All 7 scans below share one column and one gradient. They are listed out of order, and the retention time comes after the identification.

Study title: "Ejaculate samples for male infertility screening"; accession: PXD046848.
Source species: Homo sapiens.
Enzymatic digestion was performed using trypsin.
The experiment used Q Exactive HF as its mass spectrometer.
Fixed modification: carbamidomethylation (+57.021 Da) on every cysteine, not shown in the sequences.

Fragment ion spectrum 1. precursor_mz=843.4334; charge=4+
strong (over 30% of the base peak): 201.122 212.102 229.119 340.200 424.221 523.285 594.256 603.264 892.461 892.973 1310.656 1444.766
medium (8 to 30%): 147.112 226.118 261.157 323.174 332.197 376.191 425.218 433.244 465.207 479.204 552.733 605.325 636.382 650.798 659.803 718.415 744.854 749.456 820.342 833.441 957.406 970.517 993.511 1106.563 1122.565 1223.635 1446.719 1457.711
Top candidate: KDEFDNAHFTLLGVPNKPLQCLDITATGQK (almost certain, 99%)
Peak annotations: y1 at 147.112 | int(LD-CO) at 201.122 | int(PN) at 212.102 | b2-H2O at 226.118 | int(LD) at 229.119 | y3 at 332.197 | int(PNK) at 340.200 | y4 at 433.244 | b8++ at 479.204 | b9++ at 552.733 | b10-H2O++ at 594.256 | b10++ at 603.264 | y6 at 605.325 | b11-H2O++ at 650.798 | b11++ at 659.803 | y7 at 718.415 | b13++ at 744.854 | b7 at 820.342 | y8 at 833.441 | y16++ at 892.461 | b8 at 957.406 | y18++ at 970.517 | y10 at 1106.563 | y13 at 1444.766
RT: 56.5 min

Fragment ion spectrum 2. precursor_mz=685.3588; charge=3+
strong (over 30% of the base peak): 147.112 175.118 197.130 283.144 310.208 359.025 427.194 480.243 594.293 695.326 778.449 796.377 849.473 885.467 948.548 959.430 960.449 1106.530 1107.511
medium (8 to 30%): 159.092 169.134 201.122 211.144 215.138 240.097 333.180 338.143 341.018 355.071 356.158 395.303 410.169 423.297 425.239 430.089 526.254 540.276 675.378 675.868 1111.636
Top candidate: LPVIPGSNAVFYTTNFGEK (almost certain, 99%)
Peak annotations: y1 at 147.112 | int(PV-CO) at 169.134 | int(PV) at 197.130 | b2 at 211.144 | b3 at 310.208 | y3 at 333.180 | int(PGSN) at 356.158 | a4 at 395.303 | b4 at 423.297 | int(PGSNA) at 427.194 | y4 at 480.243 | y5 at 594.293 | y6 at 695.326 | b8 at 778.449 | y7 at 796.377 | b9 at 849.473 | b10 at 948.548 | y8 at 959.430 | y9 at 1106.530
RT: 60.4 min

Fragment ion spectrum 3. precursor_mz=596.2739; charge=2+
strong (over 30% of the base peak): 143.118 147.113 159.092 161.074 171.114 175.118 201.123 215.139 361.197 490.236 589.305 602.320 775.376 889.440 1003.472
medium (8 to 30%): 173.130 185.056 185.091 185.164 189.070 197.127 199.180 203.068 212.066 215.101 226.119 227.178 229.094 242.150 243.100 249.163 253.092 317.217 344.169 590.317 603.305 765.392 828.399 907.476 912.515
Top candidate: GMNNWVEWR (almost certain, 99%)
Peak annotations: imm W at 159.092 | a2 at 161.074 | y1 at 175.118 | b2 at 189.070 | int(NN) at 229.094 | y2-NH3 at 344.169 | y2 at 361.197 | y3 at 490.236 | y4 at 589.305 | y5 at 775.376 | y6 at 889.440 | y7 at 1003.472
RT: 41.2 min

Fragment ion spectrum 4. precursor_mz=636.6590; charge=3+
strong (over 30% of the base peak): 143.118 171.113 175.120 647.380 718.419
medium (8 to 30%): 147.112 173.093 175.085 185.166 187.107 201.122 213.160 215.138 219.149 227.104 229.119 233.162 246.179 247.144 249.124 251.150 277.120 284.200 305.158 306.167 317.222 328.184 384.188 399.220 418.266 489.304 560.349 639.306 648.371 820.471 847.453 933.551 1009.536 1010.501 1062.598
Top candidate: AVLDVFEEGTEASAATAVK (almost certain, 99%)
Peak annotations: a2 at 143.118 | y1 at 147.112 | b2 at 171.113 | int(AT) at 173.093 | int(VL-CO) at 185.166 | y4-NH3++ at 201.122 | int(VL) at 213.160 | int(VF-CO) at 219.149 | int(LD) at 229.119 | y2 at 246.179 | int(VF) at 247.144 | int(FE-CO) at 249.124 | int(FE) at 277.120 | b3 at 284.200 | y3 at 317.222 | b4 at 399.220 | y4 at 418.266 | y5 at 489.304 | y6 at 560.349 | y7 at 647.380 | y8 at 718.419 | y9 at 847.453
RT: 49.4 min

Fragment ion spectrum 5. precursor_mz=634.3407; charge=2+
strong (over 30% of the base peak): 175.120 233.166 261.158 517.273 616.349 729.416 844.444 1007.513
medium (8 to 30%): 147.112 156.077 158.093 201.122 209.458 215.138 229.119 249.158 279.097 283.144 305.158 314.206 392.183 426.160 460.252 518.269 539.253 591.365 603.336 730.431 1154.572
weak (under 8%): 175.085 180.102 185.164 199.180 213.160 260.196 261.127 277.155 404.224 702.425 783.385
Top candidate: LFYDLVGGVER (almost certain, 99%)
Peak annotations: y1-NH3 at 158.093 | y1 at 175.120 | int(LV-CO) at 185.164 | int(DL-CO) at 201.122 | int(LV) at 213.160 | int(DL) at 229.119 | a2 at 233.166 | b2 at 261.158 | int(YD) at 279.097 | int(YDL) at 392.183 | y4 at 460.252 | y5 at 517.273 | b4 at 539.253 | y6 at 616.349 | y7 at 729.416 | y8 at 844.444 | y9 at 1007.513 | y10 at 1154.572
RT: 49.6 min

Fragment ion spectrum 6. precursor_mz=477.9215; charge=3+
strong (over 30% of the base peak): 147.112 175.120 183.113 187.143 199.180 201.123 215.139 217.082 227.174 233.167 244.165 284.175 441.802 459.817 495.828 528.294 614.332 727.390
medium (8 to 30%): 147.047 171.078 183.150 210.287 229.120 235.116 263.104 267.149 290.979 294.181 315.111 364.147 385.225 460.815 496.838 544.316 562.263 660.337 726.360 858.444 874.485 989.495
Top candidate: EVITDFLTQTHK (almost certain, 99%)
Peak annotations: y1 at 147.112 | a2 at 201.123 | b2 at 229.120 | y2-NH3 at 267.149 | y2 at 284.175 | y3 at 385.225 | y5 at 614.332 | y7 at 874.485 | y8 at 989.495
RT: 41.0 min

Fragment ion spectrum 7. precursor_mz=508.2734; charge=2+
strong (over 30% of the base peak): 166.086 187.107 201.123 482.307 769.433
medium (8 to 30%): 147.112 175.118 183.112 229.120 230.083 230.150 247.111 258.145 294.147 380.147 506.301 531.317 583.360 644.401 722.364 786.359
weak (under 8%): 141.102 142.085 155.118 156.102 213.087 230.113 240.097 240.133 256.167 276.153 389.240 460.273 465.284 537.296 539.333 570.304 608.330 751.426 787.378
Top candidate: VM[Oxidation]WTPPLR (almost certain, 99%)
Peak annotations: y1 at 175.118 | b2-CH4SO at 183.112 | b2 at 247.111 | y4-NH3 at 465.284 | y4 at 482.307 | y5 at 583.360 | y6-H2O at 751.426 | y6 at 769.433
RT: 35.3 min